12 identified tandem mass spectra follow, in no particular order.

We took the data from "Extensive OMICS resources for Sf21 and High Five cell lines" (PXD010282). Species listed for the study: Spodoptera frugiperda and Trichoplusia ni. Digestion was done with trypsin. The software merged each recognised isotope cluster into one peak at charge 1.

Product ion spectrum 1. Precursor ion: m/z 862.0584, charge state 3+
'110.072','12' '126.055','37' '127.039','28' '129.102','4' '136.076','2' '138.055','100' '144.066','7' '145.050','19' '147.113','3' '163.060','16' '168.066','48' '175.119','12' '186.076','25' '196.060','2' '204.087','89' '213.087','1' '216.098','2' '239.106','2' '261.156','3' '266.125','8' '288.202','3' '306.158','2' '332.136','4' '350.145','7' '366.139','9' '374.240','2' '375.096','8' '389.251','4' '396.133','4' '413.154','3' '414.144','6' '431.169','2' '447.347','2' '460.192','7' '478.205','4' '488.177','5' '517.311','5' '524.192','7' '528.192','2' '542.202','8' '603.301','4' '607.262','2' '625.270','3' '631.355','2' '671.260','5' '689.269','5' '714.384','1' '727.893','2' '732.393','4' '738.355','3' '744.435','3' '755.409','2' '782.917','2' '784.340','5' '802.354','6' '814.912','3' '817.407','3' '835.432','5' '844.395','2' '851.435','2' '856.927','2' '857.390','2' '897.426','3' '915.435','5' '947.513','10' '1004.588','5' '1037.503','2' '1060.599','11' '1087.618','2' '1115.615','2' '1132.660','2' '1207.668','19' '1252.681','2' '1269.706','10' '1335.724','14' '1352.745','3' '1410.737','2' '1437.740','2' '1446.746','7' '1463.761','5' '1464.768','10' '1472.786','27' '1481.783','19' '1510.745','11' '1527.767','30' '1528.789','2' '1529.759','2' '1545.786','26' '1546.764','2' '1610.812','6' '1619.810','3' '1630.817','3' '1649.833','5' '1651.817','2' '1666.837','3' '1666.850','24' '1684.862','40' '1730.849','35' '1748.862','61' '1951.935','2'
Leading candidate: EM[+15.9949]HQFLINQTLR carrying about 1038 Da of N-glycan of unsettled composition
Confidence in the match: 90%
Labelled peaks:
175.119 y1 +R
288.202 y2 +L
389.251 y3 +T
517.311 y4 +Q
631.355 y5 +N
744.435 y6 +I
1004.588 y8 +FL
1269.706 y10 +HQ
414.144 b3 +EM[+15.9949]H
542.202 b4 +Q
689.269 b5 +F
802.354 b6 +L
915.435 b7 +I
1115.615 y9-NH3
1252.681 y10-NH3
1352.745 y11-CH4SO
213.087 b2-CH4SO
350.145 b3-CH4SO
396.133 b3-H2O
478.205 b4-CH4SO
524.192 b4-H2O
625.270 b5-CH4SO
671.260 b5-H2O
738.355 b6-CH4SO
784.340 b6-H2O
851.435 b7-CH4SO
897.426 b7-H2O
138.055 HexNAc fragment
144.066 HexNAc fragment
168.066 HexNAc-2H2O
186.076 HexNAc-H2O
204.087 HexNAc
366.139 HexHexNAc
528.192 Hex2HexNAc
1545.786 Y0
1748.862 Y1
1951.935 Y2
266.125 internal HQ
110.072 Imm-H

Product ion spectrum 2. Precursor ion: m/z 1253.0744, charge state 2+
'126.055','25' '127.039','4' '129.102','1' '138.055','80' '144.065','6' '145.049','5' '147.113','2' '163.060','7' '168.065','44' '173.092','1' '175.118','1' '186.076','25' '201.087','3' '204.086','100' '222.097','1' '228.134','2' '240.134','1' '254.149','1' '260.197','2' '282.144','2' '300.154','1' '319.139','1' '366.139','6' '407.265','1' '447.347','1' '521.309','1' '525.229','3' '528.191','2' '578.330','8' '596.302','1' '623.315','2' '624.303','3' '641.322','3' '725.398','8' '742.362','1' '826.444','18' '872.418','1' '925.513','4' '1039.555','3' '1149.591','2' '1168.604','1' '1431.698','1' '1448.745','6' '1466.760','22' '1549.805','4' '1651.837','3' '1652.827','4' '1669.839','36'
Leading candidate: EAVQNVTFGNFLK plus an N-glycan near 1038 Da; its composition is open
Confidence in the match: 90%
Labelled peaks:
147.113 y1 +K
260.197 y2 +L
407.265 y3 +F
521.309 y4 +N
578.330 y5 +G
725.398 y6 +F
826.444 y7 +T
925.513 y8 +V
1039.555 y9 +N
201.087 b2 +EA
300.154 b3 +V
641.322 b6 +QNV
129.102 y1-H2O
282.144 b3-H2O
525.229 b5-NH3
623.315 b6-H2O
624.303 b6-NH3
872.418 b8-NH3
173.092 a2
138.055 HexNAc fragment
144.065 HexNAc fragment
168.065 HexNAc-2H2O
186.076 HexNAc-H2O
204.086 HexNAc
366.139 HexHexNAc
528.191 Hex2HexNAc
1466.760 Y0
1669.839 Y1
228.134 internal VQ
319.139 internal FGN

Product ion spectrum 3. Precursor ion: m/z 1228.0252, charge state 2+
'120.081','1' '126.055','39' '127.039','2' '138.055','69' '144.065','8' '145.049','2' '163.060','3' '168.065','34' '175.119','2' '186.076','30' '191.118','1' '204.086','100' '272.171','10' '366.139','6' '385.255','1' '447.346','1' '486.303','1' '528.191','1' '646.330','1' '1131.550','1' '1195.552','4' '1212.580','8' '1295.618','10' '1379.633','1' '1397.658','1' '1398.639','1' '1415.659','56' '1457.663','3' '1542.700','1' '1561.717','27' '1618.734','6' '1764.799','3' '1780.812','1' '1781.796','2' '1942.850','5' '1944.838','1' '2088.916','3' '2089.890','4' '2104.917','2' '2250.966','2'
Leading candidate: AFSFN[+1241.4545]C[+57.0215]TIPR selected as M+1
Confidence in the match: 90%
Calculated monoisotopic mass: 2453.0302 Da | Protein: Basigin (LOC118265889, A0A9R0CZL7) | Location: 61-70 | Order taken from the database: A1-N5
Labelled peaks:
175.119 y1 +R
272.171 y2 +P
385.255 y3 +I
486.303 y4 +T
646.330 y5 +C[+57.0215]
191.118 a2
138.055 HexNAc fragment
144.065 HexNAc fragment
168.065 HexNAc-2H2O
186.076 HexNAc-H2O
204.086 HexNAc
366.139 HexHexNAc
528.191 Hex2HexNAc
1212.580 Y0
1415.659 Y1
1561.717 Y1+Fuc
1618.734 Y2
1764.799 Y2+Fuc
1942.850 Y4
120.081 Imm-F

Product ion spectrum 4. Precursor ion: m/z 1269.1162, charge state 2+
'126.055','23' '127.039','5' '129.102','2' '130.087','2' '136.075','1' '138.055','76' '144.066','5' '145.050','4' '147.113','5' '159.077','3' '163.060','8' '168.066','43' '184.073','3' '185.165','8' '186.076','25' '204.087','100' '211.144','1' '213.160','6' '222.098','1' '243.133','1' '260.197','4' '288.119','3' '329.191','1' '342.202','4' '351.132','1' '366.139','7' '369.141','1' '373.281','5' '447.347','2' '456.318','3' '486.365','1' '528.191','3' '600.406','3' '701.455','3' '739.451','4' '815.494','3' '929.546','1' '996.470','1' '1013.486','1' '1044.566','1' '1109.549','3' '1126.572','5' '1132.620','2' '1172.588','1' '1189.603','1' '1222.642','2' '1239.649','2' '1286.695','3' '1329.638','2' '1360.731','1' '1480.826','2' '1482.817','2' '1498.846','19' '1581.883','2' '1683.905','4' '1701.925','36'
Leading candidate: VIELDNNTNILLK with an N-glycan of about 1038 Da, composition not settled
Confidence in the match: 90%
Labelled peaks:
147.113 y1 +K
260.197 y2 +L
373.281 y3 +L
486.365 y4 +I
600.406 y5 +N
701.455 y6 +T
815.494 y7 +N
929.546 y8 +N
1044.566 y9 +D
1286.695 y11 +EL
213.160 b2 +VI
342.202 b3 +E
1013.486 b9
1126.572 b10 +I
1239.649 b11 +L
129.102 y1-H2O
130.087 y1-NH3
996.470 b9-NH3
1109.549 b10-NH3
185.165 a2
138.055 HexNAc fragment
144.066 HexNAc fragment
168.066 HexNAc-2H2O
186.076 HexNAc-H2O
204.087 HexNAc
366.139 HexHexNAc
528.191 Hex2HexNAc
1498.846 Y0
1701.925 Y1
243.133 internal IE

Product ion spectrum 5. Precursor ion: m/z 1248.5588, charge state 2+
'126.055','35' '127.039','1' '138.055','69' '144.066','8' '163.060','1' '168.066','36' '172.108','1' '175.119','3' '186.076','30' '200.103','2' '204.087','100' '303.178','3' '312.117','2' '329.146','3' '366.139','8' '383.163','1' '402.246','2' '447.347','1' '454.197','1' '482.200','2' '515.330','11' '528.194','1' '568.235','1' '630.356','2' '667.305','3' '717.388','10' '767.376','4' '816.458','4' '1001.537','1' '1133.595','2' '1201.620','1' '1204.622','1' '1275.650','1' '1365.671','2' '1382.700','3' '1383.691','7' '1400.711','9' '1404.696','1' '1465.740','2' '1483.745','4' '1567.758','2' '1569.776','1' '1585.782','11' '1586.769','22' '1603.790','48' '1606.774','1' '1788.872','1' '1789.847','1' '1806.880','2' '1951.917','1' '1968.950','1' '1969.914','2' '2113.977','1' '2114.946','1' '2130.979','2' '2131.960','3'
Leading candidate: QAEAAN[+1095.3966]VSDLVQR
Confidence in the match: 90%
Calculated monoisotopic mass: 2495.1021 Da | Order taken from the database: Q1-A2, A5-N6
Labelled peaks:
175.119 y1 +R
303.178 y2 +Q
402.246 y3 +V
515.330 y4 +L
630.356 y5 +D
717.388 y6 +S
816.458 y7 +V
1001.537 y9 +AN
1201.620 y11 +EA
200.103 b2 +QA
329.146 b3 +E
312.117 b3-NH3
454.197 b5-NH3
568.235 b6-NH3
667.305 b7-NH3
172.108 a2
138.055 HexNAc fragment
144.066 HexNAc fragment
168.066 HexNAc-2H2O
186.076 HexNAc-H2O
204.087 HexNAc
366.139 HexHexNAc
528.194 Hex2HexNAc
1400.711 Y0
1603.790 Y1
1806.880 Y2
2130.979 Y4

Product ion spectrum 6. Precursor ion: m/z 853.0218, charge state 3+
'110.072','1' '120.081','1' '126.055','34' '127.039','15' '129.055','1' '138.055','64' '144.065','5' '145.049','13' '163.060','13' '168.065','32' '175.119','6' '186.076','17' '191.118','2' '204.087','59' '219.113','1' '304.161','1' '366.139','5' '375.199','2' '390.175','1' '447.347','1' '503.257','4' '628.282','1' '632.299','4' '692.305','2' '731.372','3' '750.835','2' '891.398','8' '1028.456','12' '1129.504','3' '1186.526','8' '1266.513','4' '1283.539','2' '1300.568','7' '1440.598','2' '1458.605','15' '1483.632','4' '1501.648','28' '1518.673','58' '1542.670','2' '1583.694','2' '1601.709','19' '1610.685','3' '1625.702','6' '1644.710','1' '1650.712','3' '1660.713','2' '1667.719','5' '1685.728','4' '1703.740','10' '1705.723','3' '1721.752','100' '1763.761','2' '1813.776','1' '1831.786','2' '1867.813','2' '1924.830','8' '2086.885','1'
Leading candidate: AFN[+1038.3751]GTHC[+57.0215]VEQAER
Confidence in the match: 90%
Calculated monoisotopic mass: 2556.0433 Da | Order taken from the database: A1-F2
Labelled peaks:
175.119 y1 +R
304.161 y2 +E
375.199 y3 +A
503.257 y4 +Q
632.299 y5 +E
731.372 y6 +V
891.398 y7 +C[+57.0215]
1028.456 y8 +H
1129.504 y9 +T
1186.526 y10 +G
1300.568 y11 +N
219.113 b2 +AF
390.175 b4 +NG
628.282 b6 +TH
1283.539 y11-NH3
191.118 a2
138.055 HexNAc fragment
144.065 HexNAc fragment
168.065 HexNAc-2H2O
186.076 HexNAc-H2O
204.087 HexNAc
366.139 HexHexNAc
1518.673 Y0
1721.752 Y1
1867.813 Y1+Fuc
1924.830 Y2
2086.885 Y3
110.072 Imm-H
120.081 Imm-F

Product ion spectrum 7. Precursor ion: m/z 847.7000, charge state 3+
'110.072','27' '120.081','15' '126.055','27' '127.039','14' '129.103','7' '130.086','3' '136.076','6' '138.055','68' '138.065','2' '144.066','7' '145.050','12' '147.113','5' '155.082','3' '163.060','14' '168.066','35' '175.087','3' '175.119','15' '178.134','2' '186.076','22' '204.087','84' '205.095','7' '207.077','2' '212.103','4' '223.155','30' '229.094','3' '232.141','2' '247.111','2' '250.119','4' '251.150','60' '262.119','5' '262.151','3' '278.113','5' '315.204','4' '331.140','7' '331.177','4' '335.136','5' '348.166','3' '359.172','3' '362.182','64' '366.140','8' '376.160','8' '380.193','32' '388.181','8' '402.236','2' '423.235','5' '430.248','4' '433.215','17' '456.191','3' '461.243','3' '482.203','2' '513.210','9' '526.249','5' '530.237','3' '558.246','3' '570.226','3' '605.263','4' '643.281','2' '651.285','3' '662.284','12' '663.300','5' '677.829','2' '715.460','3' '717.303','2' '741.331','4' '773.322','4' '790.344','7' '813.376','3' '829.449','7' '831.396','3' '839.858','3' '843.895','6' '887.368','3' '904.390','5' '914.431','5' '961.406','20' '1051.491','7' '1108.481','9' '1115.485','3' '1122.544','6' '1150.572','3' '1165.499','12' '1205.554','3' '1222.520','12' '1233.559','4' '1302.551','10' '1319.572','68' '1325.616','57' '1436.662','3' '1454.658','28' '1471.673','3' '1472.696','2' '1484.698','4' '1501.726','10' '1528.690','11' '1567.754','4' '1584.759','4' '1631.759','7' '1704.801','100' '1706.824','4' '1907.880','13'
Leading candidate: HLEPGTAC[+57.0215]NVTFR plus an N-glycan near 1038 Da; its composition is open, taking the precursor as the M+1 isotope peak
Confidence in the match: 90%
Labelled peaks:
175.119 y1 +R
423.235 y3 +TF
1122.544 y10
251.150 b2 +HL
380.193 b3 +E
1233.559 y11-H2O
362.182 b3-H2O
482.203 b9-NH3^2
223.155 a2
138.055 HexNAc fragment
144.066 HexNAc fragment
168.066 HexNAc-2H2O
186.076 HexNAc-H2O
204.087 HexNAc
366.140 HexHexNAc
1501.726 Y0
1704.801 Y1
1907.880 Y2
155.082 internal PG
110.072 Imm-H
120.081 Imm-F

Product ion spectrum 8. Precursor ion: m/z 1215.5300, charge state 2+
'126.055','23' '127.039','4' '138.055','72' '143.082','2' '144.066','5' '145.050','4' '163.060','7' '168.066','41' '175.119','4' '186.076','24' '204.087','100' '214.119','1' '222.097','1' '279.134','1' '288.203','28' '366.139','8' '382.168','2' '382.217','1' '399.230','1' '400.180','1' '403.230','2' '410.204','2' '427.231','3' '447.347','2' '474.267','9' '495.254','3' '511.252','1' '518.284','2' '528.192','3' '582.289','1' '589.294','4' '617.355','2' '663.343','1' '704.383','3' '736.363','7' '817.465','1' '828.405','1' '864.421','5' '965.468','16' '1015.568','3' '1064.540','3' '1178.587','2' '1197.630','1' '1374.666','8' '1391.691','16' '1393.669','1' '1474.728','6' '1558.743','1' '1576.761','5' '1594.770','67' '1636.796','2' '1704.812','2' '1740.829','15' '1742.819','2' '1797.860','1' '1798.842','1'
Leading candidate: AAAN[+1038.3751]VTQFDADLR
Confidence in the match: 90%
Calculated monoisotopic mass: 2429.0592 Da | Order taken from the database: none
Labelled peaks:
175.119 y1 +R
288.203 y2 +L
403.230 y3 +D
474.267 y4 +A
589.294 y5 +D
736.363 y6 +F
864.421 y7 +Q
965.468 y8 +T
1064.540 y9 +V
1178.587 y10 +N
143.082 b2 +AA
214.119 b3 +A
427.231 b5 +NV
410.204 b5-NH3
511.252 b6-NH3
138.055 HexNAc fragment
144.066 HexNAc fragment
168.066 HexNAc-2H2O
186.076 HexNAc-H2O
204.087 HexNAc
366.139 HexHexNAc
528.192 Hex2HexNAc
1391.691 Y0
1594.770 Y1
1740.829 Y1+Fuc
1797.860 Y2

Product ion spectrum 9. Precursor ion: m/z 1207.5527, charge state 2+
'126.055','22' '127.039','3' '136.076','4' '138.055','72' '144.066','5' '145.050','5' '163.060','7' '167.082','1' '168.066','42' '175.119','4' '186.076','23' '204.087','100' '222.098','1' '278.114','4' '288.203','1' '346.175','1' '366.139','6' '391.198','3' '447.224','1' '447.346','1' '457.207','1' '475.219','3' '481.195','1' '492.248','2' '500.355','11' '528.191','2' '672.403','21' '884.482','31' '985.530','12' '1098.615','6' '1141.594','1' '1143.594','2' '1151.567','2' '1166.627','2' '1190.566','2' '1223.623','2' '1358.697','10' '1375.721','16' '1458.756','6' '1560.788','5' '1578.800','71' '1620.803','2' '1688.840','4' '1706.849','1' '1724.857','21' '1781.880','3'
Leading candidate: YN[+1038.3751]ITPDGDLVIR
Confidence in the match: 90%
Calculated monoisotopic mass: 2413.0895 Da | Order taken from the database: Y1-N2, P5-D6, G7-D8, L9-V10
Labelled peaks:
175.119 y1 +R
288.203 y2 +I
500.355 y4 +LV
672.403 y6 +GD
884.482 y8 +PD
985.530 y9 +T
1098.615 y10 +I
278.114 b2 +YN
391.198 b3 +I
492.248 b4 +T
475.219 b4-NH3
138.055 HexNAc fragment
144.066 HexNAc fragment
168.066 HexNAc-2H2O
186.076 HexNAc-H2O
204.087 HexNAc
366.139 HexHexNAc
528.191 Hex2HexNAc
1375.721 Y0
1578.800 Y1
1724.857 Y1+Fuc
1781.880 Y2
136.076 Imm-Y

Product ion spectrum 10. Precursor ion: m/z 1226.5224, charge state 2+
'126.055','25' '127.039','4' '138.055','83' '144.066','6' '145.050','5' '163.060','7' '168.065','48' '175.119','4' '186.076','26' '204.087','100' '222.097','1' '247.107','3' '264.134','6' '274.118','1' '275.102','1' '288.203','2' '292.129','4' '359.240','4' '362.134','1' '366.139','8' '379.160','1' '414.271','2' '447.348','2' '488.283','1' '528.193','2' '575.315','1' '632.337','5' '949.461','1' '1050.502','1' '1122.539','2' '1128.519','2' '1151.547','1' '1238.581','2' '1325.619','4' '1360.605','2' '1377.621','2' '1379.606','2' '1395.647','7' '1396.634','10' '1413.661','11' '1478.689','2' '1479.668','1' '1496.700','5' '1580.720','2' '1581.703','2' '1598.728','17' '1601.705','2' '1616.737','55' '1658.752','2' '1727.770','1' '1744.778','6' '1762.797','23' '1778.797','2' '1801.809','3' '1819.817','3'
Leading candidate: QYSSTTN[+1038.3751]GSEALR
Confidence in the match: 90%
Calculated monoisotopic mass: 2451.0283 Da | Order taken from the database: Q1-Y2, S4-N7
Labelled peaks:
175.119 y1 +R
288.203 y2 +L
359.240 y3 +A
488.283 y4 +E
575.315 y5 +S
632.337 y6 +G
1122.539 y11
292.129 b2 +QY
379.160 b3 +S
274.118 b2-H2O
275.102 b2-NH3
362.134 b3-NH3
264.134 a2
138.055 HexNAc fragment
144.066 HexNAc fragment
168.065 HexNAc-2H2O
186.076 HexNAc-H2O
204.087 HexNAc
366.139 HexHexNAc
528.193 Hex2HexNAc
1413.661 Y0
1616.737 Y1
1762.797 Y1+Fuc
1819.817 Y2

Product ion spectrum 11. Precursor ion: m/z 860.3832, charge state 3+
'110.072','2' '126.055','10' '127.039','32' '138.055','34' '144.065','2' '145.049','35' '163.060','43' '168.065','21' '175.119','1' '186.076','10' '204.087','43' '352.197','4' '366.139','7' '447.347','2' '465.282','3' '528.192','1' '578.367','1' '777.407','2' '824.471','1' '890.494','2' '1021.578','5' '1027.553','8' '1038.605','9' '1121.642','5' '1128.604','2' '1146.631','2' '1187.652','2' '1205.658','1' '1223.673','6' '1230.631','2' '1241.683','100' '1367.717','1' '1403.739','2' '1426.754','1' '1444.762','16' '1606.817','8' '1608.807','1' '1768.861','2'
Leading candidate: LTHLIN[+1540.5285]ATR
Confidence in the match: 90%
Calculated monoisotopic mass: 2578.1267 Da | Order taken from the database: L1-T2, N6-T8
Labelled peaks:
175.119 y1 +R
824.471 y7
352.197 b3 +LTH
465.282 b4 +L
578.367 b5 +I
138.055 HexNAc fragment
144.065 HexNAc fragment
168.065 HexNAc-2H2O
186.076 HexNAc-H2O
204.087 HexNAc
366.139 HexHexNAc
528.192 Hex2HexNAc
1038.605 Y0
1241.683 Y1
1444.762 Y2
1606.817 Y3
1768.861 Y4
110.072 Imm-H

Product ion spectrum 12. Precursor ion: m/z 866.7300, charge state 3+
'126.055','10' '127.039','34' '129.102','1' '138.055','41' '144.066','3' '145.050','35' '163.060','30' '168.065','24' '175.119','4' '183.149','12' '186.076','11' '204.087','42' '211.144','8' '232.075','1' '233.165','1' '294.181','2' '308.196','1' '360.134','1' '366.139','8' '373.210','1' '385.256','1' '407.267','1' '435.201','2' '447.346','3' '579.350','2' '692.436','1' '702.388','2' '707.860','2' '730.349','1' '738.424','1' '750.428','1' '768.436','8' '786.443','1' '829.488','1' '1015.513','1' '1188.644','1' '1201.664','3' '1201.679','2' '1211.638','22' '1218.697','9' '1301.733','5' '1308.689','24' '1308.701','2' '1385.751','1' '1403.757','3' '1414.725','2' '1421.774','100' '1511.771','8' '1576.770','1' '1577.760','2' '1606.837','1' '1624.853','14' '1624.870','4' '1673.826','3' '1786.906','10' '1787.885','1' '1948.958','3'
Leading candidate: LPPVTALHTN[+1378.4757]R selected as M+1
Confidence in the match: 90%
Calculated monoisotopic mass: 2596.1637 Da | Order taken from the database: L1-P2, T5-A6, T9-N10
Labelled peaks:
175.119 y1 +R
211.144 b2 +LP
308.196 b3 +P
407.267 b4 +V
579.350 b6 +TA
692.436 b7 +L
829.488 b8 +H
183.149 a2
138.055 HexNAc fragment
144.066 HexNAc fragment
168.065 HexNAc-2H2O
186.076 HexNAc-H2O
204.087 HexNAc
366.139 HexHexNAc
1218.697 Y0
1421.774 Y1
1624.853 Y2
1786.906 Y3
1948.958 Y4
294.181 internal PPV